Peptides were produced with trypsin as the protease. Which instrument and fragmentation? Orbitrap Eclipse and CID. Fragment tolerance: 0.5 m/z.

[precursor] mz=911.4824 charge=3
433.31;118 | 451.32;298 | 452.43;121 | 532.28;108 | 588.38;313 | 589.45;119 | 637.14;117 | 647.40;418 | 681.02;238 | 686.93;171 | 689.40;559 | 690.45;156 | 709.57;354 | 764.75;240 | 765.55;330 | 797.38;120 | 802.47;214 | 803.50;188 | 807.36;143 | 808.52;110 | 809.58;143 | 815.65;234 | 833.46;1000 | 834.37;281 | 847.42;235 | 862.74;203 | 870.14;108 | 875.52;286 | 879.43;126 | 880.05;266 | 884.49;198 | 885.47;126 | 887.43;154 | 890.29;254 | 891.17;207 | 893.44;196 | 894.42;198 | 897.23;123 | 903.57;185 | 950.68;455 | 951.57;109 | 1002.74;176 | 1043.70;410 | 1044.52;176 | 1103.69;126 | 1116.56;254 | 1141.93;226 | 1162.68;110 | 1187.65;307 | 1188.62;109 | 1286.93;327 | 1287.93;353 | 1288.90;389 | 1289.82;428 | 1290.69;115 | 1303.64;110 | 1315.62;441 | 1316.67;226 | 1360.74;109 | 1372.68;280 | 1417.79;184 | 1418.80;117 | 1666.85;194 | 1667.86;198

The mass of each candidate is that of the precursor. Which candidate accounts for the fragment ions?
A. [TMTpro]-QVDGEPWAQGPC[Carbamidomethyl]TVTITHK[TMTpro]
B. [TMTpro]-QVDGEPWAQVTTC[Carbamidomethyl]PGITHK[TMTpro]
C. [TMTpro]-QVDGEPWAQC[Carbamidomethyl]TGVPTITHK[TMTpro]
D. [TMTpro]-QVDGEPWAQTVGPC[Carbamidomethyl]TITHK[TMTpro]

Best fit: A

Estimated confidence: very strong
Peak assignments: {"y1": 451.32, "y2": 588.38, "y3": 689.40, "y4": 802.47, "y5": 903.57, "y6": 1002.74, "y7": 1103.69, "y9": 1360.74, "y9++": 681.02, "y10": 1417.79, "y10++": 709.57, "y14++": 950.68, "y16++": 1043.70, "b1": 433.31, "b2": 532.28, "b3": 647.40, "b5": 833.46, "b7": 1116.56, "b8": 1187.65, "b9": 1315.62, "b10": 1372.68, "b10++": 686.93, "b12++": 815.65, "y1 M+1": 452.43, "y2 M+1": 589.45, "y3 M+1": 690.45, "b5 M+1": 834.37, "b8 M+1": 1188.62, "b9 M+1": 1316.67, "y10 M+1": 1418.80}